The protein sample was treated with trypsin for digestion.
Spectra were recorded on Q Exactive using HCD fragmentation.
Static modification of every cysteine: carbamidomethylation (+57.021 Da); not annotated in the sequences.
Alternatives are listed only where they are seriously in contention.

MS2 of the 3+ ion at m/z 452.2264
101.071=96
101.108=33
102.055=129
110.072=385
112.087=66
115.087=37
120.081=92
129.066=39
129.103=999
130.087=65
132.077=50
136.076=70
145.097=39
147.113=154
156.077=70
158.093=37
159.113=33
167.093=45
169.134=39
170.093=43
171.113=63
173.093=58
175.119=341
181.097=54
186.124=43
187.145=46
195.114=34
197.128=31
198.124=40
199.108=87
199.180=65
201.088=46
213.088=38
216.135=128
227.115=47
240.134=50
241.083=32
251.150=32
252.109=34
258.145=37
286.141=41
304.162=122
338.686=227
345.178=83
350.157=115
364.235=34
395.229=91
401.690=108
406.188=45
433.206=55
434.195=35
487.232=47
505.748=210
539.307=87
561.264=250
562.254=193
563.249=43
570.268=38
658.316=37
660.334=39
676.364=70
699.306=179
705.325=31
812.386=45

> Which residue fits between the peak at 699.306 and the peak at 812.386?
For a gap of 113.080, the match is leucine or isoleucine (L/I), with residue mass 113.084.

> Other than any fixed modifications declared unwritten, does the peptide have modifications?
Negative.

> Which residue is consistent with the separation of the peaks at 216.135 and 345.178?
Between the peaks lies a gap of 129.043, matching glutamate (E), for which the residue mass is 129.043.

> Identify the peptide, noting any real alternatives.
SKEPTIHEEER (0.99)

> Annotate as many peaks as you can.
K immonium at 101.108, E immonium at 102.055, H immonium at 110.072, R-NH3 immonium at 112.087, y1-NH3 at 158.093, b3 2+ at 173.093, y1 at 175.119, b2-H2O at 198.124, b2-NH3 at 199.108, b2 at 216.135, y2 at 304.162, b3 at 345.178, y5 2+ at 350.157, y3 at 433.206, y8 2+ at 505.748, y9-H2O 2+ at 561.264, y4 at 562.254, y9 2+ at 570.268, y5 at 699.306, y6 at 812.386

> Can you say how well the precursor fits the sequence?
m/z (calc) = 452.2248; error = +3.6 ppm.

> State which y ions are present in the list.
y1, y2, y3, y4, y5, y6, y8 and y9.